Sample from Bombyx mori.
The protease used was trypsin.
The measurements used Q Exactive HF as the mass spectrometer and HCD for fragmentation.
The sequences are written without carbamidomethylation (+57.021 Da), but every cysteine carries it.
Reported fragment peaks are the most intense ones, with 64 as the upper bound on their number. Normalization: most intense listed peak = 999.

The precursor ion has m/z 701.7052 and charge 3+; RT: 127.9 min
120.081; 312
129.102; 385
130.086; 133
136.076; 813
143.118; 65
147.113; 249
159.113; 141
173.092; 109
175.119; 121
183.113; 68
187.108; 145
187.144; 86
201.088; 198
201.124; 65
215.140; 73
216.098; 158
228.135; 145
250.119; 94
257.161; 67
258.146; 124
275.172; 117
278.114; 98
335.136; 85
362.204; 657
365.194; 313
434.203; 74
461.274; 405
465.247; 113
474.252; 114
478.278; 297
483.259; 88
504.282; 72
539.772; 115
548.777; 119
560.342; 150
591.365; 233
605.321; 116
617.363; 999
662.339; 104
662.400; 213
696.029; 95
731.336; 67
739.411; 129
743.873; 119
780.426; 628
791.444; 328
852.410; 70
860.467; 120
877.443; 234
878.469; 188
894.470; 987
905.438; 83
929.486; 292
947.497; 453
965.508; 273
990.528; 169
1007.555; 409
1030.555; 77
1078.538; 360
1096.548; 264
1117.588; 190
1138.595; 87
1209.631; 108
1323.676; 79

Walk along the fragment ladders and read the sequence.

From precursor m/z 701.7052 and charge 3+, the neutral mass comes to 2102.094 Da.

y series, read from the C-terminus, starting from water plus a proton (19.018):
y1 147.113: +128.095 = K
y2 275.172: +128.059 = Q
y3 362.204: +87.032 = S
y4 461.274: +99.070 = V
y5 560.342: +99.068 = V
y6 617.363: +57.021 = G
y7 780.426: +163.063 = Y
y8 894.470: +114.044 = N
y9 1007.555: +113.085 = L/I
y10 1138.595: +131.040 = M
End of the y ladder to MH+: 964.51 = a gap, not read here

b series, read from the N-terminus, beginning at a proton (1.007):
b2 228.135: +227.128 = a gap that could be A + R, or L/I + N, or Q + V
b3 365.194: +137.059 = H
b4 478.278: +113.084 = L/I
b5 591.365: +113.087 = L/I
b6 662.400: +71.035 = A
b7 791.444: +129.044 = E
b8 878.469: +87.025 = S
b9 965.508: +87.039 = S
b10 1096.548: +131.040 = M
b11 1209.631: +113.083 = L/I
b12 1323.676: +114.045 = N

These steps get as far as <gap 227.128>HLLAESSMLNYGVVSQK, leaving the gaps open. Read L as L or I.

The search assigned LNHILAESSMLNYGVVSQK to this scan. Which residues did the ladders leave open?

Gap 227.128 -> LN (227.127)
Calculated mass 2102.083 Da; observed 2102.094 Da.

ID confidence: secure
Peak annotations:
129.102	y1-H2O
130.086	y1-NH3
136.076	imm Y
147.113	y1
159.113	int VS-CO
173.092	y3-NH3++
187.108	int VS
201.088	int AE
216.098	int SQ
228.135	b2
250.119	int NY-CO
257.161	y2-H2O
258.146	y2-NH3
275.172	y2
278.114	int NY
335.136	int NYG
362.204	y3
365.194	b3
434.203	int NYGV
461.274	y4
474.252	b9-H2O++
478.278	b4
483.259	b9++
504.282	y9++
539.772	b10-H2O++
548.777	b10++
560.342	y5
591.365	b5
605.321	b11++
617.363	y6
662.339	b12++
662.400	b6
696.029	precursor-NH3+++
743.873	b13++
780.426	y7
791.444	b7
860.467	b8-H2O
877.443	y8-NH3
878.469	b8
894.470	y8
929.486	y17-H2O++
947.497	b9-H2O
965.508	b9
990.528	y9-NH3
1007.555	y9
1078.538	b10-H2O
1096.548	b10
1138.595	y10
1209.631	b11
1323.676	b12